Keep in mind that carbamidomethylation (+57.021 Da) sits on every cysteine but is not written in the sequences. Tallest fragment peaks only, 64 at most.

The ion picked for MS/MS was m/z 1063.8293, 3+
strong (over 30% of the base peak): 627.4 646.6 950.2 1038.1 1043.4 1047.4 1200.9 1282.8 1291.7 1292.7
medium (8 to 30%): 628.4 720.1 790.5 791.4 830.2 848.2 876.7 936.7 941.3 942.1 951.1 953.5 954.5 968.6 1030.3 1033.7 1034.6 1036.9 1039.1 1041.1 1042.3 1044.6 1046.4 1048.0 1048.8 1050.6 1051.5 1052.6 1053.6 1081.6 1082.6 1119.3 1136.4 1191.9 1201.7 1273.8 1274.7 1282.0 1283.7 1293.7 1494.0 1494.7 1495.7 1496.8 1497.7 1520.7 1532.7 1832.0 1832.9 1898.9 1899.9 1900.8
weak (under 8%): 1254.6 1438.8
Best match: DKVGNIEYFGMGGYYGFPLQYYPYYGK 0.99
Mods: none | Chemical formula: C155H205N31O41S | Mass error: +1.0 ppm | Matched intensity: 50% | Bonds covered: 10 of 26 | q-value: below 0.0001 | Source protein: Sodium/potassium-transporting ATPase subunit beta-1 (Atp1b1, P14094) | Location: 223-249 | Observed mass: 3188.466 Da | Order taken from the database: D1-Y8, F9-M11, G12-Y14, P18-L19, Y22-Y25, G26-K27
Annotation:
790.5  y6+
953.5  y7+ +Y
1081.6  y8+ +Q
1291.7  y10+ +PL
646.6  y10++
1438.8  y11+ +F
720.1  y11++
1495.7  y12+ +G
830.2  y13++ +Y
968.6  y16++ +GGY
1136.4  y19++ +FGM
1254.6  b11+
848.2  b15++
876.7  b16++ +G
1898.9  b17+ +F
950.2  b17++
1119.3  b20++ +PLQ
1200.9  b21++ +Y
1494.0  b25++
627.4  y5+ or b6+
1282.0  y21++ or b22++
791.4  y6+ 13C
954.5  y7+ 13C
1082.6  y8+ 13C
1292.7  y10+ 13C
1496.8  y12+ 13C
1899.9  b17+ 13C

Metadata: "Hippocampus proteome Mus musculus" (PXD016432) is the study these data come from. The sample material stems from Mus musculus. Proteins were cut into peptides with trypsin. Peptides were fragmented with CID and the spectra were recorded on Orbitrap Fusion ETD. MS2 resolution: low (0.5 m/z tolerance).